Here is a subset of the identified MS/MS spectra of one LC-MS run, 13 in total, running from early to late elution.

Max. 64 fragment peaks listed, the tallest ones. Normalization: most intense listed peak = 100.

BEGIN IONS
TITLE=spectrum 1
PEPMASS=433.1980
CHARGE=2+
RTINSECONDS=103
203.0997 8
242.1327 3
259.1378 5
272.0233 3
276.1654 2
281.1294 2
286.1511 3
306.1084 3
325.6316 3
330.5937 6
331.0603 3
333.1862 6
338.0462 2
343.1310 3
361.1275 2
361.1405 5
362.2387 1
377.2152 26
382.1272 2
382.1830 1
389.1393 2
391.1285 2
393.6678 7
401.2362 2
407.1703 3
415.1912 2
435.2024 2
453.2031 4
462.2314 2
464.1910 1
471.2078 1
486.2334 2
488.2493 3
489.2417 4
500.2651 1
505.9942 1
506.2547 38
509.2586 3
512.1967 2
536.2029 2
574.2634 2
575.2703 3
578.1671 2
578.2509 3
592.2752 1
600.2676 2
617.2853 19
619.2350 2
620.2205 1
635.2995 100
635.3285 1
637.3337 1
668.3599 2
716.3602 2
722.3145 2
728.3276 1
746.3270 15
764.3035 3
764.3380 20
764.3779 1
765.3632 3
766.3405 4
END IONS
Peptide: TEEETTR, very high, 99%
Modified residues: none
Error: -1.2 ppm
Matched intensity: 65%
Bonds covered: 5 of 6
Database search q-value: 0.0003
Neutral mass: 864.381 Da
Fragment annotation:
y5+ 635.2995
y4+ 506.2547
y3+ 377.2152
y6+ 764.3380
y5-H2O+ 617.2853
y6-H2O+ 746.3270
a2+ 203.0997
y2-NH3+ 259.1378
y4-H2O+ 488.2493
y2+ 276.1654

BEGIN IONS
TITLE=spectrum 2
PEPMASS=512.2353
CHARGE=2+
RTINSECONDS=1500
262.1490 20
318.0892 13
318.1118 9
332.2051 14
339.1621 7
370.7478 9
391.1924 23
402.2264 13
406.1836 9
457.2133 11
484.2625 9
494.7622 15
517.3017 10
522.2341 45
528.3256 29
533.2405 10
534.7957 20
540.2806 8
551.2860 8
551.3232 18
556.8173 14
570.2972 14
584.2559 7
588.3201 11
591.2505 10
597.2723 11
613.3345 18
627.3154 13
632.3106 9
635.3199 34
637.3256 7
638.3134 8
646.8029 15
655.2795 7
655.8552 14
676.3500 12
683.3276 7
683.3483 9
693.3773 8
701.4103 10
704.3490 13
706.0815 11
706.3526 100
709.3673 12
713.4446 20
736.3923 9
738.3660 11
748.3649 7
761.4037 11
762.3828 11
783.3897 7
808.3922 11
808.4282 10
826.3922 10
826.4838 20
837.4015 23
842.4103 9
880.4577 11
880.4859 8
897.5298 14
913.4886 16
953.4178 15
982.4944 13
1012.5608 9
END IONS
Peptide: ADMALMESR, very high, 99%
Modified residues: none
Error: +3.5 ppm
Matched intensity: 28%
Bonds covered: 6 of 8
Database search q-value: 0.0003
Neutral mass: 1022.456 Da
Fragment annotation:
y6+ 706.3526
y4+ 522.2341
y5+ 635.3199
y7+ 837.4015
y3+ 391.1924
y2+ 262.1490
b3+ 318.1118

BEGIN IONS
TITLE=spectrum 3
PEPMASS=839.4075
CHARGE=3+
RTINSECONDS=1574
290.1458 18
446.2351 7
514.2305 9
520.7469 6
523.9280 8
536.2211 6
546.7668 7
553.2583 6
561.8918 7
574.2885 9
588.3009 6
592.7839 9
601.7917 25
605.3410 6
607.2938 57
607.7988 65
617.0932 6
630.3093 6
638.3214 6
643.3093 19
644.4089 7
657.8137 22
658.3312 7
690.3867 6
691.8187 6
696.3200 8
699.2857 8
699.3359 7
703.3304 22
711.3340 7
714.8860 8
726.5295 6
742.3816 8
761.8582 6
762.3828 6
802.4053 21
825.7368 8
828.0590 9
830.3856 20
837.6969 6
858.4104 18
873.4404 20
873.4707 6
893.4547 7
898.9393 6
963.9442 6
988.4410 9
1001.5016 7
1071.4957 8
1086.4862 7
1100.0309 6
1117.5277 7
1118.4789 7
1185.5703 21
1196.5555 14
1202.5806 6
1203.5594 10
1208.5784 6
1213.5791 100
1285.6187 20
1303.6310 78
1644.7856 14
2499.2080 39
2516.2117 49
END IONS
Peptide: KAMEQQNGTTLTPDQAVEQGVDR, very high, 99%
Modified residues: none
Error: +1.3 ppm
Matched intensity: 63%
Bonds covered: 11 of 22
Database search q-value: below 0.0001
Neutral mass: 2515.201 Da
Fragment annotation:
y11+ 1213.5791
b12+ 1303.6310
y11++ M+1 607.7988
y11++ 607.2938
prec+ 2516.2117
b11++ 601.7917
y12++ 657.8137
y6+ 703.3304
y7+ 802.4053
y8+ 873.4404
b12-H2O+ 1285.6187
b7+ 830.3856
b12-H2O++ 643.3093
y2+ 290.1458
y11-NH3+ 1196.5555
b11-H2O++ 592.7839
b9+ 988.4410
y5+ 574.2885
b10-H2O+ 1071.4957
y4+ 446.2351
y9+ 1001.5016
b11+ 1202.5806

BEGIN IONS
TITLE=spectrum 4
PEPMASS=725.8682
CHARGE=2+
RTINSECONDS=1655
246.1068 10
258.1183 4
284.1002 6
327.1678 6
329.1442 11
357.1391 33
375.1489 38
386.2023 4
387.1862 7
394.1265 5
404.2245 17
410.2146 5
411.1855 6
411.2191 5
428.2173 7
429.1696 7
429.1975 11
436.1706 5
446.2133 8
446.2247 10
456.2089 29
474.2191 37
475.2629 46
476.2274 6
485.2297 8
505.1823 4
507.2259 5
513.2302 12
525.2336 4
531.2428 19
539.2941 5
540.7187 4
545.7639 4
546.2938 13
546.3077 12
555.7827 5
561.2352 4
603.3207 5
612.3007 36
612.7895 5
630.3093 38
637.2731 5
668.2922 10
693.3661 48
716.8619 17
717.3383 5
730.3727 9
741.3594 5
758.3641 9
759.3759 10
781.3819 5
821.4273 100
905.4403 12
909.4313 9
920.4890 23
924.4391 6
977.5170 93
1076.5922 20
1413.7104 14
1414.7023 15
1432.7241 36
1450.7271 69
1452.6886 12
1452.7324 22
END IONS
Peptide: SGTEVGVQFAATQR, very high, 99%
Modified residues: none
Error: +0.4 ppm
Matched intensity: 71%
Bonds covered: 9 of 13
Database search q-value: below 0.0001
Neutral mass: 1449.722 Da
Fragment annotation:
y7+ 821.4273
y9+ 977.5170
prec+ 1450.7271
y6+ 693.3661
y4+ 475.2629
b4+ 375.1489
b7+ 630.3093
b5+ 474.2191
b7-H2O+ 612.3007
b4-H2O+ 357.1391
b5-H2O+ 456.2089
y8+ 920.4890
y10+ 1076.5922
b6+ 531.2428
y3+ 404.2245
prec-H2O++ 716.8619
y5+ 546.2938
b9+ 905.4403
b6-H2O+ 513.2302
a5+ 446.2247
b3+ 246.1068
a8+ 730.3727
b8+ 758.3641
GTEV internal 387.1862
y7++ 411.2191
y11++ 603.3207

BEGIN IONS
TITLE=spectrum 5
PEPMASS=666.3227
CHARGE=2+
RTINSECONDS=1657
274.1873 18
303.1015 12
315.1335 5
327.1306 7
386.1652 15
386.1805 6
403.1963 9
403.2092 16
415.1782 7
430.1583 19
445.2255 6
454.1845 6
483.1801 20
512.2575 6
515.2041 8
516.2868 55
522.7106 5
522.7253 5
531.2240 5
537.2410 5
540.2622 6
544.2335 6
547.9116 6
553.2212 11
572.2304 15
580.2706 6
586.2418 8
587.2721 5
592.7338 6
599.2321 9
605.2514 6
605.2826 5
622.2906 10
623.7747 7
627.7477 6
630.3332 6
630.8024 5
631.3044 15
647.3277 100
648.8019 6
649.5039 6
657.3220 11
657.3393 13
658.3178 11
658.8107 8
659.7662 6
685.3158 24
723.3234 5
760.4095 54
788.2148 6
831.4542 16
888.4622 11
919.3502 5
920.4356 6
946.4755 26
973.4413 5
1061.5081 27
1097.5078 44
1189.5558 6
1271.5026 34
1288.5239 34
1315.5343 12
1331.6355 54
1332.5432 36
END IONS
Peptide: AAGADDALMLNNR, very high, 99%
Modified residues: none
Error: +0.7 ppm
Matched intensity: 50%
Bonds covered: 9 of 12
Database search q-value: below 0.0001
Neutral mass: 1330.631 Da
Fragment annotation:
y5+ 647.3277
y4+ 516.2868
prec+ 1331.6355
y6+ 760.4095
y9+ 1061.5081
y8+ 946.4755
b8+ 685.3158
b6-H2O+ 483.1801
y7+ 831.4542
y3+ 403.2092
b7+ 572.2304
b5+ 386.1652
prec-H2O++ 657.3220
y12-NH3++ 622.2906
DDAL internal 415.1782
a7+ 544.2335
y11+ 1189.5558
y3-NH3+ 386.1805
y12++ 630.8024

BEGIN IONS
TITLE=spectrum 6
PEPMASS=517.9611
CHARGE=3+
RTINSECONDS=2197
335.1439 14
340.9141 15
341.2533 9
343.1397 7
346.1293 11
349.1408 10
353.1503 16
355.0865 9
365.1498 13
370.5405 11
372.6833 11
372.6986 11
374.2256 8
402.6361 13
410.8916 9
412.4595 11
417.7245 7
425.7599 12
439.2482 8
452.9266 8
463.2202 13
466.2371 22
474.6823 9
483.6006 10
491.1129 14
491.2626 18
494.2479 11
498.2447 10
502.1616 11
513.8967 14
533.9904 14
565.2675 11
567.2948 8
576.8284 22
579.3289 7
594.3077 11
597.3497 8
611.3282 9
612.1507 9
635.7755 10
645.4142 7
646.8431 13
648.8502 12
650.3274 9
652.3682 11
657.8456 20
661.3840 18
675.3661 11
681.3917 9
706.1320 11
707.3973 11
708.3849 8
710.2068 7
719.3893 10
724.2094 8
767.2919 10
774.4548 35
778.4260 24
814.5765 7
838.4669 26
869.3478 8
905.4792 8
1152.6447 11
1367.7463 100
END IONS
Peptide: AISQHLQIGILAC(+57.02)K, high, 90%
Modified residues: carbamidomethylation on C13
Error: +0.8 ppm
Matched intensity: 29%
Bonds covered: 4 of 13
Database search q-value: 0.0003
Neutral mass: 1550.861 Da
Fragment annotation:
y12+ 1367.7463
y7+ 774.4548
b7+ 778.4260
y10++ 576.8284
ISQH internal 466.2371
y4+ 491.2626
y12-H2O++ 675.3661
y10+ 1152.6447
b11-NH3++ 579.3289

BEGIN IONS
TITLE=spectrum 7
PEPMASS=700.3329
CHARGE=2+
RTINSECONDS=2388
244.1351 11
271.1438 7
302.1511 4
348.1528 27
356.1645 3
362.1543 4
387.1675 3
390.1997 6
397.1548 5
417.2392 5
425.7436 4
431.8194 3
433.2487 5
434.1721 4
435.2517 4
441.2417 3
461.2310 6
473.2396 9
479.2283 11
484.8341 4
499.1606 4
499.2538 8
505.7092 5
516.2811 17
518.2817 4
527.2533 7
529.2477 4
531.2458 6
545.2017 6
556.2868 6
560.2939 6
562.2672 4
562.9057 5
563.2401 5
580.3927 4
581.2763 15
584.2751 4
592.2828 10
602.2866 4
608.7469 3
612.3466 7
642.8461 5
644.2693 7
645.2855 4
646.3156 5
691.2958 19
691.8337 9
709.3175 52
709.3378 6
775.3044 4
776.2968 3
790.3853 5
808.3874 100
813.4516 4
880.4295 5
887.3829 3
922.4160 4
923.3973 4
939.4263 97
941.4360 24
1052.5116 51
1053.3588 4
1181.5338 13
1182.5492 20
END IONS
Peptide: AFELMVETNSMK, very high, 99%
Modified residues: none
Error: -0.8 ppm
Matched intensity: 53%
Bonds covered: 5 of 11
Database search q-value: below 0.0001
Neutral mass: 1398.651 Da
Fragment annotation:
y7+ 808.3874
y8+ 939.4263
y6+ 709.3175
y9+ 1052.5116
b3+ 348.1528
y4+ 479.2283
b5+ 592.2828
ELMV internal 473.2396
FEL internal 390.1997
y7-H2O+ 790.3853
y5-H2O+ 562.2672
TNSM internal 434.1721

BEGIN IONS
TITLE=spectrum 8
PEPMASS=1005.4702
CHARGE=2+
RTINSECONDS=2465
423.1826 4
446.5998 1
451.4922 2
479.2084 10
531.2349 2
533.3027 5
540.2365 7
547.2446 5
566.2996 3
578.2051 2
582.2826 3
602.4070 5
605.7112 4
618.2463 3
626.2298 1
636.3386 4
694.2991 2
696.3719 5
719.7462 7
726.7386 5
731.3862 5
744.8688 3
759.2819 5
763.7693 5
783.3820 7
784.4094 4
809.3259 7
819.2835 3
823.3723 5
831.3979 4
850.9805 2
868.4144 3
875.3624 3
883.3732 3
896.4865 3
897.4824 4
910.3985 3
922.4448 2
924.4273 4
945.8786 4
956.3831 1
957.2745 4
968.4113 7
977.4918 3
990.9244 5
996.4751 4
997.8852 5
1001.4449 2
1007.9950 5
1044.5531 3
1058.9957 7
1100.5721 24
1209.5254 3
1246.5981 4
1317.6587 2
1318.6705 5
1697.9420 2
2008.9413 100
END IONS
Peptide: YSVESQDTGFLSYTVTGR, high, 90%
Modified residues: none
Error: -5.9 ppm
Matched intensity: 18%
Bonds covered: 7 of 17
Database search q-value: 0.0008
Neutral mass: 2008.926 Da
Fragment annotation:
y10+ 1100.5721
b4+ 479.2084
b7+ 809.3259
y5+ 533.3027
y6+ 696.3719
prec-H2O++ 996.4751
y8+ 896.4865
b11-H2O+ 1209.5254
b6+ 694.2991

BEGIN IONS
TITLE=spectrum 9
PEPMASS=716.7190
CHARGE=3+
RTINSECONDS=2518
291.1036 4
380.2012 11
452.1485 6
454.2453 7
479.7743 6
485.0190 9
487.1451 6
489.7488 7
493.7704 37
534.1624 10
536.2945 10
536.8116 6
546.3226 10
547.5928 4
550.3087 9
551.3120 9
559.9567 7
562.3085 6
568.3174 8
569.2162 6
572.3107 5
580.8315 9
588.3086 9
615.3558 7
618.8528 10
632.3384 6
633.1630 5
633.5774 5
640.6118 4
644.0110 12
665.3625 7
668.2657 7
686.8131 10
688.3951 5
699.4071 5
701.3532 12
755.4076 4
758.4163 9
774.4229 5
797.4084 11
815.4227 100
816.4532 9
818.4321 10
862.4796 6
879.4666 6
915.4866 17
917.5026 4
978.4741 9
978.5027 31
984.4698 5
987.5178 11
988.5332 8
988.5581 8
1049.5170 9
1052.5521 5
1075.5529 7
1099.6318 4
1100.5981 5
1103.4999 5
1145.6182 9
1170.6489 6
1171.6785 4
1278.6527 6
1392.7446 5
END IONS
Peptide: GDKLFTGPVAIAYGPDAVSAAK, high, 90%
Modified residues: none
Error: +4.1 ppm
Matched intensity: 44%
Bonds covered: 8 of 21
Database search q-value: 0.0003
Neutral mass: 2147.135 Da
Fragment annotation:
y9+ 815.4227
b10++ 493.7704
y10+ 978.5027
b9+ 915.4866
b7-H2O+ 701.3532
y9-H2O+ 797.4084
y6+ 546.3226
y8+ 758.4163
b11++ 550.3087
y11+ 1049.5170
y20++ 988.5581
y10++ 489.7488
b12+ 1170.6489
b11+ 1099.6318

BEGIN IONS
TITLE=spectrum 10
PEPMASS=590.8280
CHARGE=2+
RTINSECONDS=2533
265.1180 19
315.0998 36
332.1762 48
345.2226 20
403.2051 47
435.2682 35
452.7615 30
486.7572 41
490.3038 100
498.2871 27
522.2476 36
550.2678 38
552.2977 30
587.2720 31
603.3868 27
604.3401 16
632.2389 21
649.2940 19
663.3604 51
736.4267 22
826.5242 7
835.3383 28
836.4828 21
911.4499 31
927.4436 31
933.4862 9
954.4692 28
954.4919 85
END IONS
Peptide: LLAGYIFGGNR, high, 90%
Modified residues: none
Error: +1.2 ppm
Matched intensity: 23%
Bonds covered: 4 of 10
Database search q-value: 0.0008
Neutral mass: 1179.641 Da
Fragment annotation:
y6+ 663.3604
y6++ 332.1762
y4+ 403.2051
y5+ 550.2678
y9+ 954.4692

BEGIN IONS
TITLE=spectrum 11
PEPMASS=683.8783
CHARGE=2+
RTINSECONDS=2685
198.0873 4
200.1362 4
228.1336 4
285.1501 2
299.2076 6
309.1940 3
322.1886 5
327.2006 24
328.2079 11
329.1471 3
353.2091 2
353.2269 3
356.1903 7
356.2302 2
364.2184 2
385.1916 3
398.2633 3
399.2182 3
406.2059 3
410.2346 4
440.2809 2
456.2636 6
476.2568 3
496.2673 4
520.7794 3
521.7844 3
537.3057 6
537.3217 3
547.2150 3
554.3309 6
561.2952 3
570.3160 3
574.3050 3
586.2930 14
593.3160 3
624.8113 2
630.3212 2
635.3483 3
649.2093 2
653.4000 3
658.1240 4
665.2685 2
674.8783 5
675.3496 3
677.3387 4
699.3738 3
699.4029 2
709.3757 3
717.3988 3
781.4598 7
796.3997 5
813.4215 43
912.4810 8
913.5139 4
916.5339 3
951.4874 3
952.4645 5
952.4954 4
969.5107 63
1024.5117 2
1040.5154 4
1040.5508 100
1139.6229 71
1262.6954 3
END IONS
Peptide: NLVAGVNLYTFR, very high, 99%
Modified residues: none
Error: +1.1 ppm
Matched intensity: 75%
Bonds covered: 8 of 11
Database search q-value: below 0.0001
Neutral mass: 1365.742 Da
Fragment annotation:
y9+ 1040.5508
y10+ 1139.6229
y8+ 969.5107
y6+ 813.4215
b3+ 327.2006
y4+ 586.2930
y7+ 912.4810
b8+ 781.4598
a3+ 299.2076
b6+ 554.3309
b6-NH3+ 537.3057
y2+ 322.1886
y6-NH3+ 796.3997
prec-H2O++ 674.8783
y8-NH3+ 952.4954
b2+ 228.1336
a2+ 200.1362
y9++ 520.7794
y3-NH3+ 406.2059
y5+ 699.3738
y8-H2O+ 951.4874
b3-H2O+ 309.1940
y10++ 570.3160
y8-H2O++ 476.2568

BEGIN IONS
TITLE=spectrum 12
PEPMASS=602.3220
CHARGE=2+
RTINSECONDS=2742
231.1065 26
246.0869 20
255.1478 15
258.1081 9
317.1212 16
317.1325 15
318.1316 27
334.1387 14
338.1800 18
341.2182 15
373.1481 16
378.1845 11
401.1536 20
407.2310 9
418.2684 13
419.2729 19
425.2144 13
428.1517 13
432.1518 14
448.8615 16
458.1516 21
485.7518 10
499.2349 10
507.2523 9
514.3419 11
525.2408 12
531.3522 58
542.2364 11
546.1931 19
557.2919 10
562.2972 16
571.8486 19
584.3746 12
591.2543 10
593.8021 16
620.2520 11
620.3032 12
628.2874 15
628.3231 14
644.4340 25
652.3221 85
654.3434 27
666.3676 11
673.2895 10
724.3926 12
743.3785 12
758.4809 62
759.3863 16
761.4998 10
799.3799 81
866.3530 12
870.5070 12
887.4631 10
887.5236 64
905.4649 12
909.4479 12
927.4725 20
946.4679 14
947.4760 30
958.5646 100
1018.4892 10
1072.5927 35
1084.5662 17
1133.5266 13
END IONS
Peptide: MNAENLLSALK, very high, 99%
Modified residues: none
Error: -2.9 ppm
Matched intensity: 35%
Bonds covered: 7 of 10
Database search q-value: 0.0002
Neutral mass: 1202.629 Da
Fragment annotation:
y9+ 958.5646
y8+ 887.5236
y7+ 758.4809
y5+ 531.3522
y10+ 1072.5927
y6+ 644.4340
b2+ 246.0869
prec-NH3++ 593.8021
b3+ 317.1325
NLL internal 341.2182
y4+ 418.2684
b4-H2O+ 428.1517
y8-NH3+ 870.5070
b6+ 673.2895

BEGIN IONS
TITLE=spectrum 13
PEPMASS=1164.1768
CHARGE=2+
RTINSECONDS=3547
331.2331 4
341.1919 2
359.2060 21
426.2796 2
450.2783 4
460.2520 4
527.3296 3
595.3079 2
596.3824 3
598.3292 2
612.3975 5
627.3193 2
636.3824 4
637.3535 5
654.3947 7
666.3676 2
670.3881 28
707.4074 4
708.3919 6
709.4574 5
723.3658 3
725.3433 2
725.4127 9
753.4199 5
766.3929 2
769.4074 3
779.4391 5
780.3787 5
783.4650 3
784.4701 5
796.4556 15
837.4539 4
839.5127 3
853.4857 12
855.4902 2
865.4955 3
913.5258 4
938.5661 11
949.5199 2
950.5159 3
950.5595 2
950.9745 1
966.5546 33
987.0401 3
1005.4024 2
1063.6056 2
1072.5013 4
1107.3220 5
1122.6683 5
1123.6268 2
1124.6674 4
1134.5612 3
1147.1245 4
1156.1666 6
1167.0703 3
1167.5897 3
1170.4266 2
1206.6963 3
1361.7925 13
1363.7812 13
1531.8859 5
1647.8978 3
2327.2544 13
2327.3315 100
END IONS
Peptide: QILLDAAAGLPAAPLEIPLTPSR, very high, 99%
Modified residues: none
Error: +5.6 ppm
Matched intensity: 67%
Bonds covered: 12 of 22
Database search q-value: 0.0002
Neutral mass: 2326.339 Da
Fragment annotation:
prec+ 2327.3315
b10+ 966.5546
y6+ 670.3881
y3+ 359.2060
b8+ 796.4556
y13+ 1361.7925
b9+ 853.4857
a10+ 938.5661
b7+ 725.4127
b6+ 654.3947
b7-NH3+ 708.3919
y10+ 1122.6683
y15+ 1531.8859
b6-NH3+ 637.3535
b8-NH3+ 779.4391
b7-H2O+ 707.4074
y4+ 460.2520
b6-H2O+ 636.3824
y7+ 783.4650
y20++ 987.0401
b10-NH3+ 949.5199
b11+ 1063.6056
y3-H2O+ 341.1919

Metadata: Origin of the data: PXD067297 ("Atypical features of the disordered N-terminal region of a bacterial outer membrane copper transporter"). Source species: Caulobacter vibrioides NA1000. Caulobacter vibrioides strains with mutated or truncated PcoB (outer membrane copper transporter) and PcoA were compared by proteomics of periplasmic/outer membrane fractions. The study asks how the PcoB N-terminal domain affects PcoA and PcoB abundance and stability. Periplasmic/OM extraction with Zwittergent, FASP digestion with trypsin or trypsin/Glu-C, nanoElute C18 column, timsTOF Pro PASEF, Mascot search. Experimental condition: strain: NA1000; medium: PYE. Peptides were generated by digestion with trypsin. Analysis was carried out on timsTOF Pro.